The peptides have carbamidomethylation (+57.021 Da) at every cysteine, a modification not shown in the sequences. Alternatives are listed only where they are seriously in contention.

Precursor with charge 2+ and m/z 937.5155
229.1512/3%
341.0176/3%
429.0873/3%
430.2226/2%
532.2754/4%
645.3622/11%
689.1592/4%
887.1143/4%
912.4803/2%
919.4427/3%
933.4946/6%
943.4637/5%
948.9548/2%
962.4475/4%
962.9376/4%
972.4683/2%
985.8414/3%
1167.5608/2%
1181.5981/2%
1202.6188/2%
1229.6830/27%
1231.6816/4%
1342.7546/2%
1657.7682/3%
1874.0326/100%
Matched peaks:
m/z 532.28: b5
m/z 645.36: b6
m/z 1229.68: y11
m/z 1342.75: y12
m/z 1874.03: prec
Likeliest peptide: GDIVFLPDTVTEILVSR (confidence 0.60)

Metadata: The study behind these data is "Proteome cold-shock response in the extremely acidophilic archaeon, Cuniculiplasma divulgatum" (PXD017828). The sample derives from Cuniculiplasma divulgatum. Sample details: strain: S5 (JCM 30642T); material: cells; medium: modified DSMZ medium 88. The peptides result from digestion with trypsin.